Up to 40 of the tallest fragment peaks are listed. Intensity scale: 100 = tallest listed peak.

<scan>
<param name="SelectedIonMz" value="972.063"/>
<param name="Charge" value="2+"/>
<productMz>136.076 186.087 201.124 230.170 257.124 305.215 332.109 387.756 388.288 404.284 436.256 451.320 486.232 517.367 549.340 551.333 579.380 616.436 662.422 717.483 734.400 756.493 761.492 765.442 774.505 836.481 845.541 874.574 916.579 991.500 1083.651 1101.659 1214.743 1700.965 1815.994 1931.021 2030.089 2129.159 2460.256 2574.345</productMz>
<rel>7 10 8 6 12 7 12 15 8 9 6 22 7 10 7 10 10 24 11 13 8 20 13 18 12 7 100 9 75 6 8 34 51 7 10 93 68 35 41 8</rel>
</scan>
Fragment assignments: b1 +[TMTpro]-V = 404.284, b2 +L = 517.367, b3 +V = 616.436, b4 +T = 717.483, b5 +G = 774.505, b6 +A = 845.541, b7 +A = 916.579, b9 +GQ = 1101.659, b10 +I = 1214.743, b5-H2O = 756.493, b9-H2O = 1083.651, internal GQ = 186.087, internal VT = 201.124, internal AGQ = 257.124, Y immonium = 136.076, intact tag = 305.215
Interpretation: [TMTpro]-VLVTGAAGQIAYSLLY
Certainty: very strong
Molecular formula: C85[13C]7H148N18[15N]2O25
Calculated mass: 1942.1100 Da
Explained intensity: 48%
Bonds covered: 9 of 15
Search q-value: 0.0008
Protein: Malate dehydrogenase (MDH1, A0A9F2R429)
Position in protein: 7-22
Measured neutral mass: 1942.111 Da
Termini: one end was not made by the enzyme
Order taken from the database: G8-Q9, A11-Y16

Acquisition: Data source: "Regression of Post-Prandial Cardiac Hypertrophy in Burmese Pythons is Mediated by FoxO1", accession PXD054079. Taxon: Python bivittatus. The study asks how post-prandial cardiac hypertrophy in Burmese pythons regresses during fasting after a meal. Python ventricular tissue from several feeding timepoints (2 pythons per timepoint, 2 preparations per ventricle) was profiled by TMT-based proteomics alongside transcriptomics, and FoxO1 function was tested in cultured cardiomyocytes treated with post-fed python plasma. Experimental condition: material: heart ventricle tissue; mixed: pooled feeding timepoints (TMT multiplex). The protease here was trypsin. The instrument in this experiment was Q Exactive HF-X. Processing: isotope clusters collapsed and converted to charge 1; other peaks left as measured.